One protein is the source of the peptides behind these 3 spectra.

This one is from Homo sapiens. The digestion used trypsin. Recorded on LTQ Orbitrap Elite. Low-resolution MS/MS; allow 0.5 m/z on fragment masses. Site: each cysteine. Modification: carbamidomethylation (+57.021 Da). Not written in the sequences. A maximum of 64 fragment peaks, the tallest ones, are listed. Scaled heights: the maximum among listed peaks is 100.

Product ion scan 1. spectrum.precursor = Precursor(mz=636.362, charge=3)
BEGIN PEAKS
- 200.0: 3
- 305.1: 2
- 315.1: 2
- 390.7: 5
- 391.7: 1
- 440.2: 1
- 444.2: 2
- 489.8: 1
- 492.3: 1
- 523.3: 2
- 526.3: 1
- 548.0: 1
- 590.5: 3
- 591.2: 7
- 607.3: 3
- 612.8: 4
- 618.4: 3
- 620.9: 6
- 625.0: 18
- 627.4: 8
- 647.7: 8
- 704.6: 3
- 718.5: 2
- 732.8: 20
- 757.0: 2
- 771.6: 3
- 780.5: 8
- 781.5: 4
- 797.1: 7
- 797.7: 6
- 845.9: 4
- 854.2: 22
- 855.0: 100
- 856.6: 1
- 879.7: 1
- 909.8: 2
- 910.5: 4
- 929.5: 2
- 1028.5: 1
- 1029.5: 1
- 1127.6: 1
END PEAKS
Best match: AQDEGLLSDVVPFK(+4.03)VPGK(+4.03)
Confidence: 99%
Other contenders: none
Fragment annotation: 200.0 [b2], 390.7 [y7^2], 591.2 [y11^2], 647.7 [y12^2], 732.8 [y14^2], 780.5 [y7], 781.5 [y7 iso1], 797.1 [y15^2], 855.0 [y16^2], 929.5 [b9], 1028.5 [b10], 1127.6 [b11]

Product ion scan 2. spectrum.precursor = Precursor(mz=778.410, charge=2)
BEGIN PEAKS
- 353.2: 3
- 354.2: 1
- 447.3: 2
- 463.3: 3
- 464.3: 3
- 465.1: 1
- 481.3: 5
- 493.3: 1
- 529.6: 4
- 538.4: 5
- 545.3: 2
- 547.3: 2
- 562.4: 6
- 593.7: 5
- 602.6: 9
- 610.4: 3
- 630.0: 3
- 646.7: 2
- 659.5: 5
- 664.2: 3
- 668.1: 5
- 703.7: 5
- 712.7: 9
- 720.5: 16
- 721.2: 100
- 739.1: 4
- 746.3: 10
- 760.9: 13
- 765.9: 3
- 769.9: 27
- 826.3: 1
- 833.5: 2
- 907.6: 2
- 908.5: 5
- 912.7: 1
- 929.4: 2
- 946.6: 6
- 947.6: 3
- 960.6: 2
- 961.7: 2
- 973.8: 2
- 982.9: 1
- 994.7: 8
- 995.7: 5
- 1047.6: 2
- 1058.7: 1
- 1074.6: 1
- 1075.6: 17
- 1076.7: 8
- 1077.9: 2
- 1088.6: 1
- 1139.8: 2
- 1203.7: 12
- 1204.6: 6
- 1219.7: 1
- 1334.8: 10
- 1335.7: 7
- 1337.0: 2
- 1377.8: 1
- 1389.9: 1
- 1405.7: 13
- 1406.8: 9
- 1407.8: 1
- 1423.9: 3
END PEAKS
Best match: DNGIR(+6.02)PSSLEQMAK(+4.03)
Confidence: 99%
Other contenders: none
Fragment annotation: 353.2 [y3], 463.3 [y4-H2O], 464.3 [y4-NH3], 481.3 [y4], 545.3 [b5-NH3], 562.4 [b5], 602.6 [b11^2], 610.4 [y5], 659.5 [b6], 664.2 [y12^2], 721.2 [y13^2], 746.3 [b7], 833.5 [b8], 946.6 [b9], 947.6 [b9 iso1], 994.7 [y9], 995.7 [y9 iso1], 1075.6 [b10], 1076.7 [b10 iso1], 1203.7 [b11], 1204.6 [b11 iso1], 1334.8 [b12], 1335.7 [b12 iso1], 1405.7 [b13], 1406.8 [b13 iso1], 1423.9 [y13-NH3]

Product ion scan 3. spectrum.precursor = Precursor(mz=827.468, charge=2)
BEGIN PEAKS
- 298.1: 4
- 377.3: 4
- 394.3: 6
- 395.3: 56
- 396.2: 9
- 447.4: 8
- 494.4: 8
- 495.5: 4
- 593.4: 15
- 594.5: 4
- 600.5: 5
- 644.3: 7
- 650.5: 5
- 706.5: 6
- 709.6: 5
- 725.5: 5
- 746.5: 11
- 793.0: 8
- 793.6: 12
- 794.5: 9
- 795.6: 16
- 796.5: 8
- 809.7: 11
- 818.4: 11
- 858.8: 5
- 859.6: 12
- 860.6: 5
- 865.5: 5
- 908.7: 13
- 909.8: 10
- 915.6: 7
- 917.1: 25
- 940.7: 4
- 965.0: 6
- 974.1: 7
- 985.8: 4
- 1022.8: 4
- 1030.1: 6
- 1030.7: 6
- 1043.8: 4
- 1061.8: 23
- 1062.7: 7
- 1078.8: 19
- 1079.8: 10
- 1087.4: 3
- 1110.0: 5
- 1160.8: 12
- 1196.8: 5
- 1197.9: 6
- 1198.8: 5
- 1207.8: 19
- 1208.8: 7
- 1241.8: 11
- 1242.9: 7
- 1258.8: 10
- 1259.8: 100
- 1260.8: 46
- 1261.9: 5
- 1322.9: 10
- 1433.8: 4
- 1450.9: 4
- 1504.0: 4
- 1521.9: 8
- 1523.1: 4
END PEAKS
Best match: K(+4.03)AQDEGLLSDVVPFK(+4.03)
Confidence: 99%
Other contenders: none
Fragment annotation: 377.3 [y3-H2O], 395.3 [y3], 396.2 [y3 iso1], 447.4 [b4], 494.4 [y4], 495.5 [y4 iso1], 593.4 [y5], 594.5 [y5 iso1], 746.5 [b7], 795.6 [y7], 796.5 [y7 iso1], 818.4 [prec-H2O^2], 859.6 [b8], 860.6 [b8 iso1], 908.7 [y8], 909.8 [y8 iso1], 1061.8 [y10-NH3 or b10], 1078.8 [y10], 1079.8 [y10 iso1], 1160.8 [b11], 1207.8 [y11], 1208.8 [y11 iso1], 1241.8 [b12-H2O], 1259.8 [b12], 1260.8 [b12 iso1], 1322.9 [y12], 1433.8 [y13-NH3], 1450.9 [y13], 1521.9 [y14]

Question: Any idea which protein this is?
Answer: Trifunctional enzyme subunit beta, mitochondrial (HADHB, P55084).

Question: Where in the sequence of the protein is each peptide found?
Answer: KAQDEGLLSDVVPFK (254-268), AQDEGLLSDVVPFKVPGK (255-272), DNGIRPSSLEQMAK (278-291).

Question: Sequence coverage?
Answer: 33 of 474 residues covered (7%).